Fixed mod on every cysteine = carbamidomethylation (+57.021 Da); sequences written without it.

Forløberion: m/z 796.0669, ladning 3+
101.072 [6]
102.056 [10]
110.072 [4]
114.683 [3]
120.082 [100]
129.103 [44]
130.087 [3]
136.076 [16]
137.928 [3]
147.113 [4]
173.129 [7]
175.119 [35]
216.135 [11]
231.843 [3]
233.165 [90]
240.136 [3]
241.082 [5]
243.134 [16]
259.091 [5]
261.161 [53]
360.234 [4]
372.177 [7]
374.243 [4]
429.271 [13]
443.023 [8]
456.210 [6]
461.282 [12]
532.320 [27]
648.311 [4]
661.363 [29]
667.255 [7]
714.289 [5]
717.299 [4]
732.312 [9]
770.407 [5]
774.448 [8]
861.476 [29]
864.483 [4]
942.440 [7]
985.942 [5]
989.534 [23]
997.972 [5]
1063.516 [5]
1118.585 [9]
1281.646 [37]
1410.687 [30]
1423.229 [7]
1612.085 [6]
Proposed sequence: IFIEEESKEYEQSLEATGKR 99%
Mods: none
Molecular formula: C104H164N26O38
Mass error: +3.7 ppm
Protein: Universal stress family protein (FUT82_10575, A0A0B7GYU9)
Residues whose order the peaks leave open: I1-F2, E5-K8, G18-K19
Annotation: 101.072 = Imm-Q, 102.056 = Imm-E, 120.082 = Imm-F, 136.076 = Imm-Y, 175.119 = y1, 216.135 = internal-SK, 233.165 = a2, 241.082 = internal-EE-18, 243.134 = internal-IE, 259.091 = internal-EE, 261.161 = b2, 360.234 = y3, 372.177 = internal-IEE, 374.243 = b3, 461.282 = y4, 532.320 = y5, 661.363 = y6, 774.448 = y7, 861.476 = y8, 942.440 = y16(2+), 989.534 = y9, 997.972 = y17-18(2+), 1063.516 = y18(2+), 1118.585 = y10, 1281.646 = y11, 1410.687 = y12

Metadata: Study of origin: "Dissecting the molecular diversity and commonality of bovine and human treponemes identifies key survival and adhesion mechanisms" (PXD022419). Experimental condition: material: cell pellet. Protease: trypsin. Analysis was carried out on Q Exactive.